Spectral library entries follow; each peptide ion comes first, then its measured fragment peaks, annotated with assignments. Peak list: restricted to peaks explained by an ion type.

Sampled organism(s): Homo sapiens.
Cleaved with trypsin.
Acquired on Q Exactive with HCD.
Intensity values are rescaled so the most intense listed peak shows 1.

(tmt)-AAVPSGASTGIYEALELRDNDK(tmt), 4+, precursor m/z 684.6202
136.0759 = 0.18 <immonium Y>
230.1703 = 0.43 <whole tag>
265.1188 = 0.04 <int(YE-CO)>
293.1136 = 0.05 <int(YE)>
301.2079 = 0.08 <b1>
313.1518 = 0.04 <int(PSGA)>
344.2507 = 0.05 <a2>
364.1502 = 0.06 <int(YEA)>
372.2449 = 0.36 <b2>
376.2759 = 0.30 <y1>
443.3185 = 0.11 <a3>
471.3134 = 1.00 <b3>
495.2829 = 0.17 <y6^2>
559.8043 = 0.07 <y7^2>
605.3461 = 0.05 <y3>
616.3470 = 0.10 <y8^2>
651.8651 = 0.23 <y9^2>
655.4012 = 0.11 <b5>
694.4109 = 0.05 <b6-H2O>
712.4205 = 0.32 <b6>
716.3855 = 0.18 <y10^2>
720.3753 = 0.05 <y4>
755.4659 = 0.05 <a7>
783.4600 = 0.14 <b7>
797.9164 = 0.42 <y11^2>
852.4781 = 0.07 <b8-H2O>
854.4598 = 0.08 <y12^2>
859.4516 = 0.04 <y5-NH3>
882.9706 = 0.13 <y13^2>
933.4940 = 0.04 <y14^2>
977.0097 = 0.04 <y15^2>
1028.5618 = 0.10 <b10>
Assignment confidence: 99%

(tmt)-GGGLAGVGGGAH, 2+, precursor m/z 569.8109
156.0767 = 1.00 <y1>
209.1034 = 0.05 <y2-H2O>
227.1137 = 0.12 <y2>
230.1700 = 0.71 <whole tag>
284.1353 = 0.05 <y3>
287.1908 = 0.05 <b1>
341.1567 = 0.04 <y4>
344.2129 = 0.03 <b2>
398.1781 = 0.10 <y5>
401.2346 = 0.09 <b3>
486.3228 = 0.15 <a4>
514.3186 = 0.24 <b4>
554.2678 = 0.04 <y7>
557.3600 = 0.05 <a5>
585.3556 = 0.21 <b5>
642.3771 = 0.52 <b6>
713.4501 = 0.13 <a7>
741.4453 = 0.17 <b7>
798.4659 = 0.09 <b8>
855.4891 = 0.12 <b9>
884.5167 = 0.05 <a10>
912.5090 = 0.24 <b10>
955.5518 = 0.17 <a11>
983.5494 = 0.08 <b11>
Assignment confidence: 99%

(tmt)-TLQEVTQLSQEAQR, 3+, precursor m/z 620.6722
175.1189 = 0.18 <y1>
183.1128 = 0.07 <int(VT-H2O)>
200.1028 = 0.02 <int(AQ)>
201.1232 = 0.06 <int(VT)>
212.1026 = 0.04 <int(TQ-H2O)>
216.0978 = 0.07 <int(SQ)>
230.1135 = 0.13 <int(TQ)>
230.1700 = 0.10 <whole tag>
258.1082 = 0.03 <int(QE)>
286.1510 = 0.05 <y2-NH3>
303.1780 = 0.06 <y2>
307.1554 = 0.03 <y5-H2O^2>
311.1348 = 0.03 <int(QEA-H2O)>
311.1712 = 0.03 <int(VTQ-H2O)>
329.1452 = 0.03 <int(QEA)>
329.1820 = 0.03 <int(VTQ)>
331.2176 = 0.16 <b1>
345.1403 = 0.04 <int(SQE)>
357.1870 = 0.05 <y3-NH3>
374.2146 = 0.19 <y3>
416.1772 = 0.03 <int(SQEA)>
416.3058 = 0.04 <a2>
444.3016 = 0.36 <b2>
471.2420 = 0.02 <y8-H2O^2>
485.2448 = 0.02 <y4-H2O>
503.2567 = 0.12 <y4>
544.3658 = 0.06 <a3>
572.3607 = 0.54 <b3>
614.2875 = 0.06 <y5-NH3>
631.3152 = 0.13 <y5>
673.4074 = 0.18 <a4>
684.3762 = 0.03 <b4-NH3>
701.3281 = 0.05 <y6-NH3>
701.4028 = 1.00 <b4>
718.3474 = 0.59 <y6>
772.4756 = 0.05 <a5>
800.4712 = 0.28 <b5>
813.4225 = 0.03 <y7-H2O>
831.4319 = 0.33 <y7>
883.5077 = 0.09 <b6-H2O>
901.5196 = 0.09 <b6>
942.4644 = 0.07 <y8-NH3>
959.4905 = 0.12 <y8>
1011.5687 = 0.04 <b7-H2O>
1029.5770 = 0.07 <b7>
1043.5187 = 0.03 <y9-NH3>
1060.5387 = 0.15 <y9>
Assignment confidence: 99%